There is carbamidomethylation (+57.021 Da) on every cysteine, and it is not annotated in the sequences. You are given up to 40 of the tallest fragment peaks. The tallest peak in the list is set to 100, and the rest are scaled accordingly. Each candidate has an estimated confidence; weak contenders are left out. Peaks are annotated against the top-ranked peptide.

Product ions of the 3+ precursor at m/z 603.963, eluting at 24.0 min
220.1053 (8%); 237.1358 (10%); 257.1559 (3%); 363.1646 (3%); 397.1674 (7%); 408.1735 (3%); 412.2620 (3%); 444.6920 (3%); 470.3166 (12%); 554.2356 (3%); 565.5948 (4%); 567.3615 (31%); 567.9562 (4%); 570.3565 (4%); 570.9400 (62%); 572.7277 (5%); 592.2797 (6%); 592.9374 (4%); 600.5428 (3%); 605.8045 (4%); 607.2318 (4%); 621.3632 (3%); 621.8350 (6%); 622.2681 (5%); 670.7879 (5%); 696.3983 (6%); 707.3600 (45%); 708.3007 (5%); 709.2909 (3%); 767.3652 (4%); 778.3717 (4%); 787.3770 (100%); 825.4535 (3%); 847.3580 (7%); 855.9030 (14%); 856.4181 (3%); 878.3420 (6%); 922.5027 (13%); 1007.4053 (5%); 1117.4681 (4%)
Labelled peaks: 470.3166 is y4 | 567.3615 is y5 +P | 696.3983 is y6 +E | 825.4535 is y7 +E | 922.5027 is y8 +P | 707.3600 is y12 2+ | 787.3770 is y13 2+ +C | 855.9030 is y14 2+ +H | 570.9400 is y14 3+ | 237.1358 is b2 +VH | 397.1674 is b3 +C | 363.1646 is b6 2+ +GDR | 444.6920 is b7 2+ +Y | 622.2681 is b10 2+ +PEE | 670.7879 is b11 2+ +P | 257.1559 is y2-NH3 | 778.3717 is y13-H2O 2+ | 708.3007 is b6-NH3
Suggested sequence: VHCGDRYPEEPPVVR
Confidence: confident
Mods: only the fixed ones
Chemical formula: C78H120N24O24S
Calculated monoisotopic mass: 1808.8628 Da
Bond coverage: 9 of 14
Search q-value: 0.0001
Residues the ladder does not order: G4-R6, P12-R15

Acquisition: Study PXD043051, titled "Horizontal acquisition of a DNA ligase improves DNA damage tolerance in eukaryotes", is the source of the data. Sampled organism(s): Adineta vaga. Bdelloid rotifer Adineta vaga was exposed to X-ray radiation and its soluble proteome was compared with non-irradiated animals at several times after irradiation. The aim was to find proteins induced by ionizing radiation, such as a horizontally acquired DNA ligase. Conditions of this sample: material: whole animal soluble protein extract. The peptides result from digestion with trypsin. Spectra from timsTOF Pro.